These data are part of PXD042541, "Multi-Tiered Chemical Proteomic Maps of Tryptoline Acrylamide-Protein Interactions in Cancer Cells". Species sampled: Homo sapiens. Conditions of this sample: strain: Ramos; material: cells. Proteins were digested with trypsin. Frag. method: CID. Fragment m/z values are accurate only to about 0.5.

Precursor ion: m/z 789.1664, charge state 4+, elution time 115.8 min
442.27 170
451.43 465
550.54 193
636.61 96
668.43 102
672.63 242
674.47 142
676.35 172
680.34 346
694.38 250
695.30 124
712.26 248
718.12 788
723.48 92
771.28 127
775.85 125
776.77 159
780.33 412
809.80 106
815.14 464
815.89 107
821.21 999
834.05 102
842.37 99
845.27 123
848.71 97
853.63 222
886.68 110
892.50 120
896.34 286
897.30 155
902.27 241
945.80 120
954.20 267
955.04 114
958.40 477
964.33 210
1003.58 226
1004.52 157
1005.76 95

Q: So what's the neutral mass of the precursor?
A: 3152.636 Da, the result of (m/z minus 1.00728) times 4.

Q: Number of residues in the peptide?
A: It contains 22 residues.

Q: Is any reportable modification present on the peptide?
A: Yes, the peptide carries a TMTpro tag on K21 and a TMTpro tag on K22.

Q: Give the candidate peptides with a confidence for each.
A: TYNTDVPLVLMNSFNTDEDTK(+304.21)K(+304.21)
P(correct): 99%

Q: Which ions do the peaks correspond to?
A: y1 at 451.43, y4^2 at 550.54, y8^2 at 780.33, y9^2 at 853.63, y11^2 at 954.20, y11^3 at 636.61, y12^3 at 680.34, y13^3 at 718.12, y16^3 at 821.21, y18^3 at 892.50, b6 at 694.38, b9 at 1003.58, b6-18 at 676.35, y6^2 or b12-18^2 at 672.63, b6 isotope at 695.30, b9 isotope at 1004.52

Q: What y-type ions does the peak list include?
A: y1, y4, y8, y9, y11, y12, y13, y16 and y18.

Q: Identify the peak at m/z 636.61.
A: The signal at m/z 636.61 is annotated y11^3: the last 11 residues (NSFNTDEDTKK), charge 3+.